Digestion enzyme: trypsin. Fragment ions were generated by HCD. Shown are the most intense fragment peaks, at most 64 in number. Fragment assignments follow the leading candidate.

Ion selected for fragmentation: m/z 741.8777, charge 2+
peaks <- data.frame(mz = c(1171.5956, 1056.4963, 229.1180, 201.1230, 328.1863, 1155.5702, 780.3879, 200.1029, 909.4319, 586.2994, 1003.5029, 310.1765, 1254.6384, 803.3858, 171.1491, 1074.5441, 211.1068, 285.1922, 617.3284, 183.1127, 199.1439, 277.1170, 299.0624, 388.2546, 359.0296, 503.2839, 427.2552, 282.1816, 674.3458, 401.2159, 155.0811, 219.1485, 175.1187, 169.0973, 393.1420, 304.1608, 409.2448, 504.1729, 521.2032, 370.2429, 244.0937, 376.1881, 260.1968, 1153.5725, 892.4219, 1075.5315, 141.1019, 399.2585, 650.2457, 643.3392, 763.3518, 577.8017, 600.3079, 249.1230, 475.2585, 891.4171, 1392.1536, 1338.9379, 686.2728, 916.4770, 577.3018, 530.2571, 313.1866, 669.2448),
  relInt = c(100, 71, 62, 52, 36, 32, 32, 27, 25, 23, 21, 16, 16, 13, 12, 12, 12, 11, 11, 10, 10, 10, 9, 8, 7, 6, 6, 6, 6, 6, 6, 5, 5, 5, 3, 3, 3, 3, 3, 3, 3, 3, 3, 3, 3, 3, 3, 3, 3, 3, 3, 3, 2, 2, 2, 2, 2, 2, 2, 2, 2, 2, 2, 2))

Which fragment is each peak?
260.1968: y2, 388.2546: y3, 503.2839: y4, 617.3284: y5, 780.3879: y6, 909.4319: y7, 1056.4963: y8, 1155.5702: y9, 1254.6384: y10, 229.1180: b2, 328.1863: b3, 427.2552: b4, 370.2429: y3-18, 891.4171: y7-18, 211.1068: b2-18, 310.1765: b3-18, 409.2448: b4-18, 201.1230: a2, 399.2585: a4, 171.1491: VV-28 internal, 199.1439: VV internal, 244.0937: DQ internal, 249.1230: FE-28 internal, 277.1170: FE internal, 376.1881: VFE internal, 393.1420: YND internal, 475.2585: VVFE internal

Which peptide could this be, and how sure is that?
EVVVFEYNDQLK
How sure: 99%
Competing matches: nothing close
Likely also present: AGALPASLEQLEER (2+), giving 175.1187: y1, 200.1029: b3, 304.1608: y2, 313.1866: b4, 674.3458: y5, 803.3858: y6, 916.4770: y7, 1003.5029: y8, 1074.5441: y9, 1171.5956: y10